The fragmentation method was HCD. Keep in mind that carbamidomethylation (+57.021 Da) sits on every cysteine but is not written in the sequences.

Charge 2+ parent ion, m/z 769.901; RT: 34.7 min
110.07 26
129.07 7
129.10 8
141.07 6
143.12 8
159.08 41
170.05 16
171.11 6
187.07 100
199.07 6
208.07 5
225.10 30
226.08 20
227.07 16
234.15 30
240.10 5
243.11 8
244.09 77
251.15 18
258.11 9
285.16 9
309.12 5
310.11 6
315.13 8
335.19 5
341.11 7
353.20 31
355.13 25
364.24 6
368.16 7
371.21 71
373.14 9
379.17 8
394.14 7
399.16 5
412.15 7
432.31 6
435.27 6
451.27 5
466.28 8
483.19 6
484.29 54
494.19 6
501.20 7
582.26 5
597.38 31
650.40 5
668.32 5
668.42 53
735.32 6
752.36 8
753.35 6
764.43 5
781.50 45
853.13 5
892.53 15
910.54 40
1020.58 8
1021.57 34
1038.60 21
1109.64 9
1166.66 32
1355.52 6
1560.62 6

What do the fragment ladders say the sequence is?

Precursor m/z = 769.901, charge = 2+, neutral mass = 1537.787 Da.

From a start of water plus a proton (19.018), the y ions read from the C-terminal end:
y2 234.15: +215.13 = possibly K + S (order not shown)
y3 371.21: +137.06 = H
y4 484.29: +113.08 = L/I
y5 597.38: +113.09 = L/I
y6 668.42: +71.04 = A
y7 781.50: +113.08 = L/I
y8 910.54: +129.04 = E
y9 1038.60: +128.06 = Q
y10 1109.64: +71.04 = A
y11 1166.66: +57.02 = G
Taking the last y ion from MH+ leaves 372.13 = an unresolved gap

The b-ion series, read from the N-terminus, with a start of 1.007 (one proton):
b 187.07: +186.06 = possibly W, or A + D, or E + G (order not shown)
b 244.09: +57.02 = G
b 373.14: +129.05 = E
b 501.20: +128.06 = possibly Q, or A + G (order not shown)

Result: [gap 186.06]GEGAQELALLH[gap 215.13], incomplete where a mass is shown. I and L are not distinguished.

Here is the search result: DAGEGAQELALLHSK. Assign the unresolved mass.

186.06 Da is DA, whose residues add up to 186.064.
215.13 Da is SK, whose residues add up to 215.127.
The whole peptide comes to 1537.774 Da, against 1537.787 measured.

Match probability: 0.99
Fragment annotation: 234.15 [y2]; 371.21 [y3]; 484.29 [y4]; 597.38 [y5]; 668.42 [y6]; 781.50 [y7]; 910.54 [y8]; 1038.60 [y9]; 1109.64 [y10]; 1166.66 [y11]; 187.07 [b2]; 244.09 [b3]; 373.14 [b4]; 501.20 [b6]; 129.10 [y1-H2O]; 353.20 [y3-H2O]; 466.28 [y4-H2O]; 650.40 [y6-H2O]; 892.53 [y8-H2O]; 1021.57 [y9-NH3]; 226.08 [b3-H2O]; 355.13 [b4-H2O]; 412.15 [b5-H2O]; 483.19 [b6-H2O]; 159.08 [a2]; 129.07 [int AG]; 225.10 [int HS]; 240.10 [int QE-H2O]; 251.15 [int LH]; 258.11 [int QE]; 315.13 [int AGEG]; 364.24 [int LLH]; 435.27 [int ALLH]; 451.27 [int LLHS]; 110.07 [immonium H]